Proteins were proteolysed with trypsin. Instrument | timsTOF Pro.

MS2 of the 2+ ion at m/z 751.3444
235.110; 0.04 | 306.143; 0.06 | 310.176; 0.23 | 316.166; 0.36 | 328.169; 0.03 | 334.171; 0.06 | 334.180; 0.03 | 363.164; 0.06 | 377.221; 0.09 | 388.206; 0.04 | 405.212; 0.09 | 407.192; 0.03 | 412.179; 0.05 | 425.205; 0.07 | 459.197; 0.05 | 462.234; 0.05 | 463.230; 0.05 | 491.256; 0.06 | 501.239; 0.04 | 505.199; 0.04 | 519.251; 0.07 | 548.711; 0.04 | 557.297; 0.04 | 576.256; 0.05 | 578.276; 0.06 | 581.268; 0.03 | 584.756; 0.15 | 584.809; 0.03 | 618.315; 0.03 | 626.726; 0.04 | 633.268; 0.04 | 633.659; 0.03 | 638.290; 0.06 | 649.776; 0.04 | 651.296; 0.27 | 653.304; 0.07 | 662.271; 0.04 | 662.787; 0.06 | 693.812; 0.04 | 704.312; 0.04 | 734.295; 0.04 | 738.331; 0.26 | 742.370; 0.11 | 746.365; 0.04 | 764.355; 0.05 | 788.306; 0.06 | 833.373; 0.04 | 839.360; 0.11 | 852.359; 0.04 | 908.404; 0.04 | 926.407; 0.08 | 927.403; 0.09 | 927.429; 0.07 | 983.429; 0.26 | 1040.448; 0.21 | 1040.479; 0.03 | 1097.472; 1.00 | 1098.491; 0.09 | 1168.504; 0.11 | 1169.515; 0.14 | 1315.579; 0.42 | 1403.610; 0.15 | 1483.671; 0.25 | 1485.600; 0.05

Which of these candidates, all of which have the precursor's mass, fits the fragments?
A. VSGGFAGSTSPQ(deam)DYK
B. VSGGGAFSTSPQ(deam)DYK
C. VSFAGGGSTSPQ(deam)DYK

Option: C; peptide: VSFAGGGSTSPQ(deam)DYK. In terms of matched b and y ions, the counts are 9 for A, 7 for B and 16 for C.

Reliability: secure, 98%
Annotation:
310.176  y2+ +YK
425.205  y3+ +D
651.296  y5+ +PQ(deam)
738.331  y6+ +S
926.407  y8+ +ST
983.429  y9+ +G
1040.448  y10+ +G
1097.472  y11+ +G
1168.504  y12+ +A
584.756  y12++
1315.579  y13+ +F
334.180  b3+ +VSF
405.212  b4+ +A
462.234  b5+ +G
519.251  b6+ +G
764.355  b9+ +GST
407.192  y3-H2O+
908.404  y8-H2O+
649.776  y13-NH3++
316.166  b3-H2O+
501.239  b6-H2O+
833.373  b10-H2O+
491.256  a6+
306.143  SFA internal
363.164  SFAG internal
927.403  y8+ iso1
1169.515  y12+ iso1